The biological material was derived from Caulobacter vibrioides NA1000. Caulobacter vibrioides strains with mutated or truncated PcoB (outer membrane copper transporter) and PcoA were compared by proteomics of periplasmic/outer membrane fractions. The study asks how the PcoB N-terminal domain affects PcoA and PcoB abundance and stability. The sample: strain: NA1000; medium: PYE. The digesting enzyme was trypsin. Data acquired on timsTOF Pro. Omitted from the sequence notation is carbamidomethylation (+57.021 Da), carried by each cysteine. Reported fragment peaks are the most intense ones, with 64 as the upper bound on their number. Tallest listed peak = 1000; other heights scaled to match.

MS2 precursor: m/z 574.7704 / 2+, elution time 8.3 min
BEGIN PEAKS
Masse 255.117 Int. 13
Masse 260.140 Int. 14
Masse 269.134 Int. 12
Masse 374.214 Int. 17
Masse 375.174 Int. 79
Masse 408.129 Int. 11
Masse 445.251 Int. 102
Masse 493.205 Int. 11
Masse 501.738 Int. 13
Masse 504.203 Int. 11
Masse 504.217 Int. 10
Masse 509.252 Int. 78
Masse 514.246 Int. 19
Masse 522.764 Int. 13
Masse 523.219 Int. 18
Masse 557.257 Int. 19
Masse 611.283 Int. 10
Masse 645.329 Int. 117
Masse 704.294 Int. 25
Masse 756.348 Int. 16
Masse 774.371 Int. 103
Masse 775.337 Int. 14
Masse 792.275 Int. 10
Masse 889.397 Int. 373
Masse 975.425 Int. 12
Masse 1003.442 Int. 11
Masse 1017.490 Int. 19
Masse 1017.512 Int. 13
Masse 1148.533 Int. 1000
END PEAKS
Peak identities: y_3 (374.21), y_4 (445.25), y_6 (645.33), y_7 (774.37), y_8 (889.40), y_9 (1017.49), y_9 2+ (509.25), b_2 (260.14), b_3 (375.17), b_4 (504.22), b_6 (704.29), b_7 (775.34), y_5-NH3 (557.26), parent (1148.53)
Peptide: MKDEAEAQAR (0.99)
Formula: C45H77N15O18S; Calculated mass: 1147.5292 Da; Share of listed intensity explained: 91%; Protein's organism: Caulobacter vibrioides; Precursor neutral mass: 1147.526 Da; Order not shown by the fragments: A5-E6, Q8-R10